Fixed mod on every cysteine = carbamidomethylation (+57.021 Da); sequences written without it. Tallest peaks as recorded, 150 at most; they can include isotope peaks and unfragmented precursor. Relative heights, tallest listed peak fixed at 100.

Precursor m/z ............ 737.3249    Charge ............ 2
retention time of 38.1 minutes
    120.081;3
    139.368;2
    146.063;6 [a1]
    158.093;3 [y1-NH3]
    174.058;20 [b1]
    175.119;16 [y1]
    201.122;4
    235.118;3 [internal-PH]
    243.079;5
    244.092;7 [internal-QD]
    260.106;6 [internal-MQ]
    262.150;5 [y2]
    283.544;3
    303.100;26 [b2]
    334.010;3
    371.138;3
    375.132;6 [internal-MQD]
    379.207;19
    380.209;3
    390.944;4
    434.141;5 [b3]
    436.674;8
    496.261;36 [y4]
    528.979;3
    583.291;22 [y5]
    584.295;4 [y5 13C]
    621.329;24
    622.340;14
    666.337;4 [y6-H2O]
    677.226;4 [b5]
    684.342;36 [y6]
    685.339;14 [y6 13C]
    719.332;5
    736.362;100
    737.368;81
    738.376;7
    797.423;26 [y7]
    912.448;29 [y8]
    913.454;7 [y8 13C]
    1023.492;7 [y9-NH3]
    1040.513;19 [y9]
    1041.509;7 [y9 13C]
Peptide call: [+42.0106]-MEMQDLTSPHSR (confidence 99%)
Mods: acetylation on the N-terminus
Elemental formula: C59H96N18O22S2
Calculated mass: 1472.6388 Da
Precursor error: -2.4 ppm
Explained intensity: 52%
Backbone bonds with an ion: 10 of 11
Neutral mass: 1472.635 Da
Order not shown by the fragments: P9-H10

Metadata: The sample was prepared from Homo sapiens. Proteolysis: trypsin. Fragmentation = HCD.